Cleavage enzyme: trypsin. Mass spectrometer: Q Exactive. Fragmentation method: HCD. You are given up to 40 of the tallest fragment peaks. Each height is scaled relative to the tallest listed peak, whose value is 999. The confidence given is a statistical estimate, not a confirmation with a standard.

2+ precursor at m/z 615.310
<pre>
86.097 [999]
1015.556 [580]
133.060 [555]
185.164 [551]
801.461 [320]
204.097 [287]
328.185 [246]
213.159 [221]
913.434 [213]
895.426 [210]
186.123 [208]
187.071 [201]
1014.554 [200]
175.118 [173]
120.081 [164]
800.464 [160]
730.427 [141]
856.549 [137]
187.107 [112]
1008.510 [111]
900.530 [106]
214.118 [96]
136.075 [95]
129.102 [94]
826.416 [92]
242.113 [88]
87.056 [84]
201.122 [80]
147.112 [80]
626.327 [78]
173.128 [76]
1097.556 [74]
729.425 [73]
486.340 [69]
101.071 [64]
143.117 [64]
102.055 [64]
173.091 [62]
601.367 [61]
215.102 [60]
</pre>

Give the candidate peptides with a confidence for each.
1. LLDHFAESIAN [99%]

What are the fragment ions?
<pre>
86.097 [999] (Imm-L/I)
1015.556 [580] (n/a)
133.060 [555] (y1)
185.164 [551] (n/a)
801.461 [320] (n/a)
204.097 [287] (y2)
328.185 [246] (n/a)
213.159 [221] (n/a)
913.434 [213] (b8)
895.426 [210] (b8-H2O)
186.123 [208] (n/a)
187.071 [201] (y2-NH3)
1014.554 [200] (n/a)
175.118 [173] (n/a)
120.081 [164] (Imm-F)
800.464 [160] (n/a)
730.427 [141] (n/a)
856.549 [137] (n/a)
187.107 [112] (n/a)
1008.510 [111] (b9-H2O)
900.530 [106] (n/a)
214.118 [96] (n/a)
136.075 [95] (n/a)
129.102 [94] (n/a)
826.416 [92] (n/a)
242.113 [88] (n/a)
87.056 [84] (Imm-N)
201.122 [80] (int(SI))
147.112 [80] (n/a)
626.327 [78] (b5)
173.128 [76] (int(SI-CO))
1097.556 [74] (b10)
729.425 [73] (n/a)
486.340 [69] (n/a)
101.071 [64] (n/a)
143.117 [64] (n/a)
102.055 [64] (Imm-E)
173.091 [62] (n/a)
601.367 [61] (n/a)
215.102 [60] (n/a)
</pre>